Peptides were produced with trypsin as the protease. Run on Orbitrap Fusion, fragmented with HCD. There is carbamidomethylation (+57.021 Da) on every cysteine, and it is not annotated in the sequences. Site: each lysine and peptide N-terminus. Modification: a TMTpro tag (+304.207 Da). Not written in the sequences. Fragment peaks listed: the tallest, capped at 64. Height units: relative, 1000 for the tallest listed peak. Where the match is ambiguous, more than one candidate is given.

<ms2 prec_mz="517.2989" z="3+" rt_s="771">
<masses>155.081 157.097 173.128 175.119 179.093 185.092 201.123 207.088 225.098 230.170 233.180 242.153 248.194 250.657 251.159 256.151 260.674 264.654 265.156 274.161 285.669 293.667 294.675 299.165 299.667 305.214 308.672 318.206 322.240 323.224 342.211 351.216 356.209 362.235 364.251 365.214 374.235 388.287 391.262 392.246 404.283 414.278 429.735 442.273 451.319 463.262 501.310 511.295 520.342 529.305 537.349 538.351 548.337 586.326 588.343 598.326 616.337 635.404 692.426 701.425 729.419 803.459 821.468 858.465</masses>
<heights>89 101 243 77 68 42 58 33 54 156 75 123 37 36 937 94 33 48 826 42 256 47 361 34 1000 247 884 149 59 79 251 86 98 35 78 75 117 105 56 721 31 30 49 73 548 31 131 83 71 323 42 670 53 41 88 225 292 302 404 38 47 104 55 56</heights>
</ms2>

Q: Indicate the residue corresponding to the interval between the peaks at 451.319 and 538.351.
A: Difference 87.032, in line with serine (S) (residue mass 87.032).

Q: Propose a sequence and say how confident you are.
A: SHSLEGPSK
Confidence: 99%

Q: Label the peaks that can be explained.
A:
- 155.08: internal-GP
- 157.10: internal-PS-CO
- 173.13: internal-SL-CO
- 185.09: internal-PS
- 201.12: internal-SL
- 207.09: internal-HS-H2O
- 225.10: internal-HS
- 256.15: b2-H2O 2+
- 260.67: y2-H2O 2+
- 265.16: b2 2+
- 299.67: b3-H2O 2+
- 305.21: whole tag
- 308.67: b3 2+
- 318.21: y3 2+
- 356.21: b4-H2O 2+
- 364.25: a1
- 365.21: b4 2+
- 392.25: b1
- 429.74: b5 2+
- 451.32: y1
- 501.31: a2
- 511.30: y7 2+
- 520.34: y2-H2O
- 529.31: b2
- 538.35: y2
- 588.34: a3
- 598.33: b3-H2O
- 616.34: b3
- 635.40: y3
- 692.43: y4
- 701.43: a4
- 729.42: b4
- 803.46: y5-H2O
- 821.47: y5
- 858.47: b5

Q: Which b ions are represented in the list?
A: b1, b2, b3, b4 and b5.